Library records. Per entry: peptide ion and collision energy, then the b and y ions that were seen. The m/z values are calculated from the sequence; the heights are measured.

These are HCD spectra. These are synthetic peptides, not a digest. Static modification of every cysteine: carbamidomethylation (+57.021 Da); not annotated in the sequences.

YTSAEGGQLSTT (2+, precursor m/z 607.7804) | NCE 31
120.066; 71 <y1>,
221.113; 100 <y2>,
265.118; 95 <b2>,
308.145; 12 <y3>,
352.150; 9 <b3>,
423.187; 11 <b4>,
552.230; 20 <b5>,
666.273; 11 <b7>,
794.332; 65 <b8>,
907.416; 21 <b9>

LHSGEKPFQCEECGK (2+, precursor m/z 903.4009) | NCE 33
251.150; 100 <b2>,
364.165; 22 <y3>,
493.208; 21 <y4>,
524.246; 24 <b5>,
652.341; 25 <b6>,
778.329; 30 <y13(2+)>,
782.281; 30 <y6>,
846.859; 27 <y14(2+)>,
1154.460; 87 <y9>,
1555.652; 40 <y13>

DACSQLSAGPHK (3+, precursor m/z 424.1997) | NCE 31
147.113; 64 <y1>,
187.071; 37 <b2>,
347.102; 27 <b3>,
381.224; 21 <y3>,
438.246; 33 <y4>,
462.749; 15 <y9(2+)>,
509.283; 47 <y5>,
542.764; 37 <y10(2+)>,
578.282; 12 <y11(2+)>,
596.315; 100 <y6>,
709.399; 73 <y7>,
924.490; 16 <y9>

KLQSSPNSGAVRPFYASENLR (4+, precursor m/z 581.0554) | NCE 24
175.119; 3 <y1>,
242.186; 3 <b2>,
266.148; 1 <y4(2+)>,
272.658; 1 <b5(2+)>,
288.203; 2 <y2>,
309.664; 18 <y5(2+)>,
321.184; 6 <b6(2+)>,
345.182; 10 <y6(2+)>,
370.245; 13 <b3>,
378.206; 9 <b7(2+)>,
402.246; 17 <y3>,
409.226; 1 <b12(3+)>,
418.219; 1 <y10(3+)>,
421.722; 20 <b8(2+)>,
426.714; 3 <y7(2+)>,
450.233; 5 <b9(2+)>,
451.242; 1 <y11(3+)>,
457.277; 5 <b4>,
485.751; 4 <b10(2+)>,
493.928; 1 <y13(3+)>,
522.939; 8 <y14(3+)>,
531.289; 21 <y4>,
544.309; 51 <b5>,
544.955; 1 <b15(3+)>,
548.775; 1 <y9(2+)>,
568.634; 1 <b16(3+)>,
593.304; 42 <y16(3+)>,
613.336; 3 <b12(2+)>,
618.321; 68 <y5>,
622.315; 4 <y17(3+)>,
626.825; 15 <y10(2+)>,
641.362; 5 <b6>,
676.359; 72 <y11(2+)>,
689.358; 27 <y6>,
694.012; 1 <y19(3+)>,
711.878; 45 <y12(2+)>,
735.397; 33 <b14(2+)>,
740.389; 100 <y13(2+)>,
755.405; 30 <b7>,
783.905; 78 <y14(2+)>,
816.928; 25 <b15(2+)>,
840.926; 14 <y15(2+)>,
842.437; 4 <b8>,
852.447; 12 <b16(2+)>,
889.453; 3 <y16(2+)>,
895.963; 1 <b17(2+)>,
899.458; 4 <b9>,
970.495; 1 <b10>,
976.485; 1 <y18(2+)>,
1096.542; 1 <y9>

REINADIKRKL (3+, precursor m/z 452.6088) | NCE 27
132.102; 2 <y1>,
257.143; 2 <b4(2+)>,
260.197; 1 <y2>,
272.700; 8 <y4(2+)>,
286.151; 2 <b2>,
292.661; 2 <b5(2+)>,
329.242; 100 <y5(2+)>,
350.175; 1 <b6(2+)>,
386.756; 4 <y6(2+)>,
399.235; 6 <b3>,
416.298; 5 <y3>,
422.274; 2 <y7(2+)>,
479.296; 1 <y8(2+)>,
513.278; 13 <b4>,
535.838; 1 <y9(2+)>,
544.393; 23 <y4>,
548.815; 2 <b9(2+)>,
584.315; 6 <b5>,
600.359; 1 <y10(2+)>,
612.862; 5 <b10(2+)>,
657.477; 9 <y5>,
699.342; 75 <b6>,
772.504; 6 <y6>,
812.426; 2 <b7>,
843.541; 1 <y7>

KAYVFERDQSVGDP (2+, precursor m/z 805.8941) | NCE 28
116.071; 17 <y1>,
200.139; 5 <b2>,
231.098; 7 <y2>,
363.203; 5 <b3>,
462.271; 4 <b4>,
612.804; 8 <b10(2+)>,
662.338; 15 <b11(2+)>,
690.849; 6 <b12(2+)>,
748.362; 100 <b13(2+)>,
1002.449; 5 <y9>,
1149.517; 13 <y10>

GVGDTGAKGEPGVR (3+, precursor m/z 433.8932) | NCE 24
157.097; 7 <b2>,
175.119; 1 <y1>,
214.119; 1 <b3>,
214.634; 1 <y4(2+)>,
329.146; 1 <b4>,
371.714; 1 <y7(2+)>,
407.233; 1 <y8(2+)>,
428.262; 5 <y4>,
435.743; 3 <y9(2+)>,
486.267; 14 <y10(2+)>,
543.781; 4 <y11(2+)>,
557.304; 1 <y5>,
563.280; 6 <b13(2+)>,
572.291; 100 <y12(2+)>,
614.326; 6 <y6>,
742.421; 1 <y7>,
813.458; 1 <y8>,
969.464; 1 <b11>

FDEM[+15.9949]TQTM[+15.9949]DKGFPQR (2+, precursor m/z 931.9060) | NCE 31
175.119; 27 <y1>,
263.103; 24 <b2>,
303.178; 6 <y2>,
392.145; 25 <b3>,
400.230; 100 <y3>,
547.299; 20 <y4>,
604.320; 50 <y5>,
732.415; 59 <y6>,
800.858; 7 <y13(2+)>,
847.442; 19 <y7>,
994.477; 16 <y8>,
1095.525; 20 <y9>,
1324.631; 16 <y11>

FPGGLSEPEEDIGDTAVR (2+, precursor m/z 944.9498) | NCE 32
175.119; 13 <y1>,
245.128; 4 <b2>,
345.224; 4 <y3>,
359.171; 10 <b4>,
446.272; 20 <y4>,
472.255; 9 <b5>,
559.287; 4 <b6>,
601.288; 9 <y11(2+)>,
618.321; 9 <y6>,
688.330; 15 <b7>,
731.405; 22 <y7>,
846.432; 7 <y8>,
871.416; 25 <y17(2+)>,
975.474; 8 <y9>,
1201.570; 100 <y11>,
1330.612; 16 <y12>,
1417.644; 37 <y13>,
1530.728; 5 <y14>,
1644.771; 15 <y16>

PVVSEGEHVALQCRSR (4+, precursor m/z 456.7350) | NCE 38
175.119; 35 <y1>,
197.128; 45 <b2>,
262.151; 8 <y2>,
376.201; 28 <y9(3+)>,
410.216; 7 <y6(2+)>,
438.223; 15 <y11(3+)>,
445.735; 42 <y7(2+)>,
481.237; 6 <y12(3+)>,
495.269; 60 <y8(2+)>,
510.248; 26 <y13(3+)>,
563.799; 50 <y9(2+)>,
628.320; 13 <y10(2+)>,
656.831; 73 <y11(2+)>,
721.352; 27 <y12(2+)>,
764.868; 100 <y13(2+)>,
814.402; 16 <y14(2+)>

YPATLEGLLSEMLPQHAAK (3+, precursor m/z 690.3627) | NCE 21
147.113; 4 <y1>,
218.150; 7 <y2>,
261.123; 21 <b2>,
326.182; 19 <y6(2+)>,
332.160; 12 <b3>,
382.724; 6 <y7(2+)>,
426.246; 5 <y4>,
448.245; 5 <y8(2+)>,
546.292; 6 <b5>,
556.282; 9 <y10(2+)>,
651.357; 100 <y6>,
675.335; 5 <b6>,
697.877; 9 <y13(2+)>,
762.398; 12 <y14(2+)>,
764.441; 16 <y7>,
818.940; 16 <y15(2+)>,
845.440; 16 <b8>,
869.464; 19 <y16(2+)>,
890.951; 6 <b16(2+)>,
895.482; 11 <y8>,
904.982; 39 <y17(2+)>,
953.509; 8 <y18(2+)>,
958.524; 14 <b9>,
1111.556; 8 <y10>,
1174.599; 33 <b11>,
1305.640; 23 <b12>,
1418.724; 4 <b13>

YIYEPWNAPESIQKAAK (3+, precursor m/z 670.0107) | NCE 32
147.113; 6 <y1>,
218.150; 6 <y2>,
277.155; 47 <b2>,
289.187; 9 <y3>,
373.232; 1 <y7(2+)>,
417.282; 8 <y4>,
437.753; 1 <y8(2+)>,
440.218; 9 <b3>,
486.280; 17 <y9(2+)>,
521.798; 4 <y10(2+)>,
545.341; 8 <y5>,
569.261; 4 <b4>,
578.820; 5 <y11(2+)>,
658.425; 4 <y6>,
666.313; 1 <b5>,
671.859; 8 <y12(2+)>,
720.386; 100 <y13(2+)>,
745.457; 11 <y7>,
784.907; 4 <y14(2+)>,
852.393; 1 <b6>,
866.439; 11 <y15(2+)>,
874.499; 6 <y8>,
922.981; 1 <y16(2+)>,
966.436; 2 <b7>,
971.552; 73 <y9>,
1037.473; 1 <b8>,
1042.589; 19 <y10>,
1156.632; 22 <y11>,
1342.711; 3 <y12>,
1439.764; 5 <y13>

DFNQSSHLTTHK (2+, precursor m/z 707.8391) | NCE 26
147.113; 23 <y1>,
263.103; 25 <b2>,
284.172; 29 <y2>,
377.146; 69 <b3>,
385.219; 28 <y3>,
486.267; 45 <y4>,
505.204; 27 <b4>,
519.770; 15 <y9(2+)>,
576.791; 98 <y10(2+)>,
592.236; 15 <b5>,
599.351; 20 <y5>,
634.786; 63 <b11(2+)>,
650.326; 99 <y11(2+)>,
736.410; 25 <y6>,
816.327; 14 <b7>,
823.442; 39 <y7>,
910.474; 100 <y8>,
929.411; 36 <b8>,
1030.459; 29 <b9>,
1038.533; 29 <y9>,
1131.506; 30 <b10>,
1152.576; 31 <y10>,
1268.565; 18 <b11>